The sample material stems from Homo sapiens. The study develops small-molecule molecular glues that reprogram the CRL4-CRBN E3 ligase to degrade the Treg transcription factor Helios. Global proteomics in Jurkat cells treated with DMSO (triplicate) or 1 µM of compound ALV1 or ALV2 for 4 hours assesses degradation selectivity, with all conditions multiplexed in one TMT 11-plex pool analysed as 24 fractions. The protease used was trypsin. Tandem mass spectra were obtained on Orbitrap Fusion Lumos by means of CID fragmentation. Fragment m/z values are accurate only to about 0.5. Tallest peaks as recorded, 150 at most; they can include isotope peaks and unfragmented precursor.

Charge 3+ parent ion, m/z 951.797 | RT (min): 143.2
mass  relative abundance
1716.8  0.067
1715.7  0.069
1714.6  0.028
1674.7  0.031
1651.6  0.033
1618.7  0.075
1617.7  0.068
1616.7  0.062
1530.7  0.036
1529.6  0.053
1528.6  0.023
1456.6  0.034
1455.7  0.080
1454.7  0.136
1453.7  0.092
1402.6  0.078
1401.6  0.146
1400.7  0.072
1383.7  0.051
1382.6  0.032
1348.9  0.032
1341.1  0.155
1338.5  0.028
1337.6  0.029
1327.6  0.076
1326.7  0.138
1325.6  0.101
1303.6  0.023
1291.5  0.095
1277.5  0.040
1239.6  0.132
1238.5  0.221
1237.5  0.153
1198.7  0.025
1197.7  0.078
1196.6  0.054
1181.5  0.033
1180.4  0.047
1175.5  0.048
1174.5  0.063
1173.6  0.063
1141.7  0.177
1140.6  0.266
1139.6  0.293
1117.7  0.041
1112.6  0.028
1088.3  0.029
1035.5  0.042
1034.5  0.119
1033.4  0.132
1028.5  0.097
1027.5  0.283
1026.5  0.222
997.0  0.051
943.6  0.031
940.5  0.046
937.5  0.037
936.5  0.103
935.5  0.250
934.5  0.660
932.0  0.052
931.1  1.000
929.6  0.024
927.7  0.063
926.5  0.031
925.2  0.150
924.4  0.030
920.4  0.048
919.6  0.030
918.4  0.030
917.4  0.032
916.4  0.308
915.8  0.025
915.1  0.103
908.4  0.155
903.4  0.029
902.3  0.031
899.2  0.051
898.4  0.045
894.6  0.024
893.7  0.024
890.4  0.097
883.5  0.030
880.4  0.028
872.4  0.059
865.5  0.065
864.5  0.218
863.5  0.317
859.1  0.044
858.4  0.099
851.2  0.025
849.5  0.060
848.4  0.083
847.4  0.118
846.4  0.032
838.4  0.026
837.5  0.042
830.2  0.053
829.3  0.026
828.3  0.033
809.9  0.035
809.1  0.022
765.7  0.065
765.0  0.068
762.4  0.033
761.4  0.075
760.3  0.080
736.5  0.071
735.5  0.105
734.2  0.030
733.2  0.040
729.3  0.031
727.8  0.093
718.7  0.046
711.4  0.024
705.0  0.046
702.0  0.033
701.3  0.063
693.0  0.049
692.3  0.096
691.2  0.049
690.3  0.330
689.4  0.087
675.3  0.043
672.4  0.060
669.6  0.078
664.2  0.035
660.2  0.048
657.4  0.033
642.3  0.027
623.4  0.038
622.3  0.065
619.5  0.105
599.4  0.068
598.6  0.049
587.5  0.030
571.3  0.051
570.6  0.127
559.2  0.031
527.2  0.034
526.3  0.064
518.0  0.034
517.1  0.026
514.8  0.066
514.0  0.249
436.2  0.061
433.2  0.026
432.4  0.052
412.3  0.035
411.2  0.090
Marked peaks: y3 411.2, y4 526.3, y5 689.4, y6 760.3, y7 847.4, y8 934.5, y9 1033.4, y11 1237.5, y11^2+ 619.5, y12 1400.7, y14 1528.6, b3 622.3, b4 735.5, b5 863.5, b6 1026.5, b6^2+ 514.0, b7 1139.6, b8 1196.6, b9 1325.6, b12 1616.7, y8-H2O 916.4, b5-NH3 846.4, b11 or y13-H2O 1453.7, y3 isotope 412.3, y7 isotope 848.4, b5 isotope 864.5, y8 isotope 935.5, b7 isotope 1140.6, b12 isotope 1617.7
Top hit: (tmt)-YTQLQYIGEGAYGM(ox)VSSAYDHVR
ID confidence: high, 99%
Modifications: a TMT 6/10/11-plex tag on the N-terminus and oxidation on M14 | Share of listed intensity explained: 35% | Backbone bonds with an ion: 16 of 22 | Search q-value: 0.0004 | From protein: Mitogen-activated protein kinase 3 (MAPK3, P27361) | Species: Homo sapiens | Observed mass: 2852.369 Da | Order not shown by the fragments: Y1-Q3, G10-A11, G13-M14, H21-R23